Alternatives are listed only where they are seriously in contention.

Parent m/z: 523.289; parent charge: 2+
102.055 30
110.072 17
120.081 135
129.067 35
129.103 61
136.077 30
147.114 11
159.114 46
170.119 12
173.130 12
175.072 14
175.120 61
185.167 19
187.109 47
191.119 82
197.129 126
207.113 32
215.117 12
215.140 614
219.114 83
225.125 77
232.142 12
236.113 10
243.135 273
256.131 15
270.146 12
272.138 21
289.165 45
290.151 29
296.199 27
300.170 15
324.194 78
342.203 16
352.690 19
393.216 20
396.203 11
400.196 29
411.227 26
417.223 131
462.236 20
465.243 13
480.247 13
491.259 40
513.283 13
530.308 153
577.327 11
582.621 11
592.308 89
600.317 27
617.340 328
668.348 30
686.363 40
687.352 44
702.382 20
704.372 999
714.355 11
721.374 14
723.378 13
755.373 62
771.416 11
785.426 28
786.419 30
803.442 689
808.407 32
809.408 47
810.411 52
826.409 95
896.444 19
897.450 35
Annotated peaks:
a1: 102.055
int(VS-CO): 159.114
int(SS): 175.072
y1: 175.120
int(VS): 187.109
a2: 215.140
b2-H2O: 225.125
b2: 243.135
y2-NH3: 272.138
y2: 289.165
y5-H2O++: 300.170
b3-H2O: 324.194
b3: 342.203
y6++: 352.690
y7-H2O++: 393.216
y3-NH3: 400.196
b4-H2O: 411.227
y3: 417.223
y4-NH3: 513.283
y4: 530.308
y5-NH3: 600.317
y5: 617.340
y6-H2O: 686.363
y6-NH3: 687.352
y6: 704.372
y7-H2O: 785.426
y7-NH3: 786.419
y7: 803.442
Putative peptide: EIVSSLQNR
Match confidence: 99%
Close rivals: nothing close
PTMs: none; Formula: C43H76N14O16; Calculated mass: 1044.5564 Da; Intensity explained: 73%; Cleavages seen: 7 of 8; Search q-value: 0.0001; Organism: Acididesulfobacillus acetoxydans; Observed mass: 1044.563 Da

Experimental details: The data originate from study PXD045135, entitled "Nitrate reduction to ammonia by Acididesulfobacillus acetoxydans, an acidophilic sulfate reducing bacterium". The sample was prepared from Acididesulfobacillus acetoxydans. Recorded for this sample: strain: DSM 29876; material: cells; medium: anoxic basal medium with glycerol and yeast extract; time: mid-exponential phase; treatment: nitrate as electron acceptor (20 mM nitrate). The protease used was trypsin. How were the spectra acquired? On Orbitrap Exploris 480, using HCD.